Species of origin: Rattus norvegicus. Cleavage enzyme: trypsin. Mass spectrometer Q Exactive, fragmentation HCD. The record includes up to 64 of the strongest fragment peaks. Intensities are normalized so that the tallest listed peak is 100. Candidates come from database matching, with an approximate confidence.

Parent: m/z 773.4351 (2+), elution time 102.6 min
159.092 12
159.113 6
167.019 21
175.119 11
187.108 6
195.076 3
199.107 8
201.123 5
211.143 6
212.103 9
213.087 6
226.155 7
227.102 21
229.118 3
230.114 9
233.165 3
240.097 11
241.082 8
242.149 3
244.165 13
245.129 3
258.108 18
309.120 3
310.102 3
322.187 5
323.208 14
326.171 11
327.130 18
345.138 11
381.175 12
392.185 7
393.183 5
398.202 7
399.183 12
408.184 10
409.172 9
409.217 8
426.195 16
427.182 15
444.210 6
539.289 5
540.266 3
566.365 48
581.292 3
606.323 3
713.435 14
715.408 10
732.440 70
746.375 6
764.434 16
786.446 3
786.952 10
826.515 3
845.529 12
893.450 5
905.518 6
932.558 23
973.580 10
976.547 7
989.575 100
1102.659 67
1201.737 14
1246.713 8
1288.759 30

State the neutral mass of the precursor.
M = (m/z − 1.00728) × 2 = 1544.856 Da.

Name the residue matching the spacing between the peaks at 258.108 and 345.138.
Peak-to-peak difference 87.030; matches serine (S), residue mass 87.032.

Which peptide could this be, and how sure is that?
QESVLGSIPLLSFR [99%]

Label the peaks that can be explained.
159.113: internal SV-CO | 175.119: y1 | 187.108: internal SV | 201.123: internal SI | 211.143: internal IP | 230.114: a2 | 240.097: b2-H2O | 241.082: b2-NH3 | 258.108: b2 | 322.187: y2 | 327.130: b3-H2O | 345.138: b3 | 409.217: y3 | 426.195: b4-H2O | 427.182: b4-NH3 | 444.210: b4 | 540.266: b5-NH3 | 715.408: y6-NH3 | 732.440: y6 | 764.434: prec-H2O(2+) | 845.529: y7 | 932.558: y8 | 989.575: y9 | 1102.659: y10 | 1201.737: y11 | 1288.759: y12

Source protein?
Pleckstrin homology domain containing A6 (Plekha6, A0A8I6AI30), residues 97 to 110.

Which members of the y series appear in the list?
y1, y2, y3, y6, y7, y8, y9, y10, y11 and y12.